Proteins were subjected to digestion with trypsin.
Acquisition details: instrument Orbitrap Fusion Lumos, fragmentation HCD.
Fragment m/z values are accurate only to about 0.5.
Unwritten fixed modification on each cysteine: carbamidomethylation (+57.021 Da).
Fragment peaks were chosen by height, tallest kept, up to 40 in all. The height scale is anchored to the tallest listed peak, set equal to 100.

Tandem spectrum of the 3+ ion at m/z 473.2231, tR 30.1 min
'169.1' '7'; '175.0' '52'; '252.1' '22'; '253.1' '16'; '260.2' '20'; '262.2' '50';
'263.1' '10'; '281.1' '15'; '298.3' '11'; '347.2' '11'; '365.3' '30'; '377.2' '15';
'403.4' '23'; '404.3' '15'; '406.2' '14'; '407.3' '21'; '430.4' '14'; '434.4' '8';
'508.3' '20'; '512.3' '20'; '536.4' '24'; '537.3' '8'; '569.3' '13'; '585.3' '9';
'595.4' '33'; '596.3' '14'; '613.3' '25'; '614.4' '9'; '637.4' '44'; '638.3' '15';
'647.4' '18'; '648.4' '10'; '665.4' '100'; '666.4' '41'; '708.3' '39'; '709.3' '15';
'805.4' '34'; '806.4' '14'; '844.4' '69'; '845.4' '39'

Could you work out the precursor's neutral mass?
From (m/z − 1.00728) × 3 we get 1416.647 Da.

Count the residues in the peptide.
12 residues in total.

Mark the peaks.
y(1)	175.0
y(2)	262.2
y(3)	377.2
y(4)	508.3
y(5)	637.4
y(6)	708.3
y(7)	805.4
y(7)++	403.4
b(2)	252.1
b(3)	365.3
b(4)	512.3
b(5)	613.3
b(5)-H2O	595.4
b(5) isotope	614.4
y(5) isotope	638.3
y(6) isotope	709.3
y(7) isotope	806.4

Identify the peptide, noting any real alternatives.
1. HNIFTPAEMDSR - very strong, 99%

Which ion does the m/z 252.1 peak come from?
The peak at m/z 252.1 is b(2): the first 2 residues (HN), charge 1+.

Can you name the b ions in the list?
b2, b3, b4 and b5.